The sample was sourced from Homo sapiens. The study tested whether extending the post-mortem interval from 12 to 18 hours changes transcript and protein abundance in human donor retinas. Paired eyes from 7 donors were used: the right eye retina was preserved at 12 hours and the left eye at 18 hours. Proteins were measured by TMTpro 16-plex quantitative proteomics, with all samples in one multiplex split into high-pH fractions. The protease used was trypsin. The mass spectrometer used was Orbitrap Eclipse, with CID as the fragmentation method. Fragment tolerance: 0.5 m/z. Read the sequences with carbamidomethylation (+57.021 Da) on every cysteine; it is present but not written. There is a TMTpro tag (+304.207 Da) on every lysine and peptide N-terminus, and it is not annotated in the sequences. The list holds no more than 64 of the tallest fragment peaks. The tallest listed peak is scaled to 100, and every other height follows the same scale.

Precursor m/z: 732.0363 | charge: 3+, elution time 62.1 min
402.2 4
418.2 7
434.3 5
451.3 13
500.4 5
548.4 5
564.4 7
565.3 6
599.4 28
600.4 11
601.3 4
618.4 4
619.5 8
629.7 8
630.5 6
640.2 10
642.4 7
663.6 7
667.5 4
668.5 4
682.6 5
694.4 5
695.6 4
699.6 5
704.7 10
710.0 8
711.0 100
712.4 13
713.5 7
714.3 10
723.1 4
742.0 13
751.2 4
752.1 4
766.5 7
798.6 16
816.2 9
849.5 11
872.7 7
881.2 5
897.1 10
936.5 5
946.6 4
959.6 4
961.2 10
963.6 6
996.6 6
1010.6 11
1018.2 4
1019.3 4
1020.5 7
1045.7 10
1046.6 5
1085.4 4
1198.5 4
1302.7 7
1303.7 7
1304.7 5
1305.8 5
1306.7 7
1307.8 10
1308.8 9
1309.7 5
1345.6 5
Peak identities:
* 599.4 = y5
* 712.4 = y6 +L
* 849.5 = y7 +H
* 996.6 = y8 +F
* 881.2 = y14++
* 434.3 = b1 +E
* 1085.4 = b6
* 1198.5 = b7 +I
* 1345.6 = b8 +F
* 798.6 = b10++ +HL
* 946.6 = b13++ +PQA
* 1010.6 = b14++ +Q
* 742.0 = b9++ or y12-H2O++
* 600.4 = y5 isotope
* 713.5 = y6 isotope
Peptide candidates:
* EPYM[+15.9949]DEIFHLPQAQR, very high
Elemental formula: C92[13C]7H149N23[15N]2O29S; Mass error: +1.0 ppm; Share of listed intensity explained: 26%; Cleavages seen: 8 of 14; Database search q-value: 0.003; Precursor neutral mass: 2193.087 Da